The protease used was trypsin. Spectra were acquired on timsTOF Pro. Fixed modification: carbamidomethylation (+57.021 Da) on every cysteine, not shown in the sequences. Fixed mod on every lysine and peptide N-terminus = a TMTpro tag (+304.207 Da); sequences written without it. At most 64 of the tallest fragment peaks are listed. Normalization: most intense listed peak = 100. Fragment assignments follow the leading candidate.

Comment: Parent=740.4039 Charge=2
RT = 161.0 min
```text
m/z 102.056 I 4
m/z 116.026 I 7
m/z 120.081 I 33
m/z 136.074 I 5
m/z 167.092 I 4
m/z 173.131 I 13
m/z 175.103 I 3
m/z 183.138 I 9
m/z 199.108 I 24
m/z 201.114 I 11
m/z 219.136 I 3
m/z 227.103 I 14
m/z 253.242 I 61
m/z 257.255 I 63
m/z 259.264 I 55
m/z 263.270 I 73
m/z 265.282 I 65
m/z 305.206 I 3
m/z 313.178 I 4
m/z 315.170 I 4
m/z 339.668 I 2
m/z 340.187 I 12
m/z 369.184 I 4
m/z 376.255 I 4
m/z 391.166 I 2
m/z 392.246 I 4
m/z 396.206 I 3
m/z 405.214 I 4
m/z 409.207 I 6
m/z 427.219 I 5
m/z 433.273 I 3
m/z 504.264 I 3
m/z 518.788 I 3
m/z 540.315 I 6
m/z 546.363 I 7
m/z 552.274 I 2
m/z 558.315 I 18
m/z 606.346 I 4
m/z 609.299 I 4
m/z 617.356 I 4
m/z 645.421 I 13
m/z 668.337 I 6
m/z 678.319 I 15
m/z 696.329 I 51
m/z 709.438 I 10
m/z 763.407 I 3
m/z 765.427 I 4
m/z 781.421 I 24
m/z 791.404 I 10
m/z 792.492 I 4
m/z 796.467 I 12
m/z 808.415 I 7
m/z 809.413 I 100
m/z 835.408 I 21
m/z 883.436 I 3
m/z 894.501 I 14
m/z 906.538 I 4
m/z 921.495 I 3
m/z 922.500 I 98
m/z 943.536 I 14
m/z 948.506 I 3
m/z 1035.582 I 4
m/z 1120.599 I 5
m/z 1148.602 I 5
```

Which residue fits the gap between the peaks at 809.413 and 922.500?
Delta = 113.087; match: leucine or isoleucine (L/I) (residue mass 113.084).

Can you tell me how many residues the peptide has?
Its length is 11 residues.

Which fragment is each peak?
102.056 = imm. E; 219.136 = y2; 340.187 = int LPE; 392.246 = b1; 427.219 = int PELS; 552.274 = b2; 558.315 = y5; 609.299 = b3; 668.337 = a4; 678.319 = b4-H2O; 696.329 = b4; 781.421 = a5; 791.404 = b5-H2O; 809.413 = b5; 894.501 = a6; 922.500 = b6; 1120.599 = a8; 1148.602 = b8

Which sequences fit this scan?
SCGSLLPELSL, probability 99%

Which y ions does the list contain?
y2 and y5.

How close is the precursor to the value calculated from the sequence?
The calculated m/z is 740.4060, so the error is -2.9 ppm.

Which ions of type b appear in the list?
b1, b2, b3, b4, b5, b6 and b8.